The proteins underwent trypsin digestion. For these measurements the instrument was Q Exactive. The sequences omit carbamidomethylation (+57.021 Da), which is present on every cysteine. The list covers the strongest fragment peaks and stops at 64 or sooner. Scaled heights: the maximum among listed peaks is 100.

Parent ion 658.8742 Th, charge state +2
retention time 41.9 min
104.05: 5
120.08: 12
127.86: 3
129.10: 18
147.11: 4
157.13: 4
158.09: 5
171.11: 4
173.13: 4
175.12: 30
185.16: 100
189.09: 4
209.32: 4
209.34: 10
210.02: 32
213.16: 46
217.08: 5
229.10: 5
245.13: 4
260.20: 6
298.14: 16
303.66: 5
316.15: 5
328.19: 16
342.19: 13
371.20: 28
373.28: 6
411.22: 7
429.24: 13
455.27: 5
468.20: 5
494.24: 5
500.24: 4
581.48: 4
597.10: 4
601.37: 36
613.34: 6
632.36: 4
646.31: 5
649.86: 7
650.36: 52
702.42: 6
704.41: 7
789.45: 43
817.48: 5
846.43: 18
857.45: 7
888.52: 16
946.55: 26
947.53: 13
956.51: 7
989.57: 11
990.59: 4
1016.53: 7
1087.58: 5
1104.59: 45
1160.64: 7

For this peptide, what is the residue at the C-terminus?
K = lysine.

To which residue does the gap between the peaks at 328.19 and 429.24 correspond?
The gap amounts to 101.05; the matching residue is threonine (T) at residue mass 101.05.

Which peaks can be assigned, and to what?
y1 147.11; y2 260.20; y3 373.28; y5 601.37; y6 702.42; y7 789.45; y8 888.52; y9 989.57; y10 1104.59; b2 213.16; b3 328.19; b4 429.24; y1-H2O 129.10; y10-NH3 1087.58; b4-H2O 411.22; a2 185.16; p-NH3^2+ 650.36; internal-ST 189.09; internal-DT 217.08; internal-PM 229.10; internal-VDT-H2O 298.14; internal-VDT 316.15; internal-PML 342.19; Imm-M 104.05

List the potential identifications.
LVDTVSTPMLLK
How sure: 0.90
Further peaks fit a co-eluting peptide: RVDEIPFVVSR/2 at m/z 658.87, with y1 175.12; b3 371.20; b4 500.24; y6 704.41; b7 857.45; y10 1160.64